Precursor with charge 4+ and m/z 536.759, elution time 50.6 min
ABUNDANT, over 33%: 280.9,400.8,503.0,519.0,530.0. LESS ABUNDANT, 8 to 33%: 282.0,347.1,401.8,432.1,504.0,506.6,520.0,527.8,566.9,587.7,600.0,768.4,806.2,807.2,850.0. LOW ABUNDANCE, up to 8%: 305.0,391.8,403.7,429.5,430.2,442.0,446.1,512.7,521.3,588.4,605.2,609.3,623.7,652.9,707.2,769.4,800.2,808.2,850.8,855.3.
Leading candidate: DGSVSVM(+15.99)DYYEPRRQAVR
How sure: probable
Modified residues: oxidation on M7; Molecular formula: C90H142N28O31S; Theoretical neutral mass: 2143.0117 Da; Bonds covered: 4 of 17; Observed mass: 2143.007 Da; Order taken from the database: D1-S5, V6-Y9, P12-R18
Assigned peaks:
y7++	442.0
b5+	446.1
y8++	506.6
y9++	587.7
y6-NH3+	768.4
y6-NH3+ iso1	769.4
y13++	850.0

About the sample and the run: The protease used was trypsin. Tandem mass spectra were obtained by CID. Expect fragment mass errors of up to 0.5 m/z.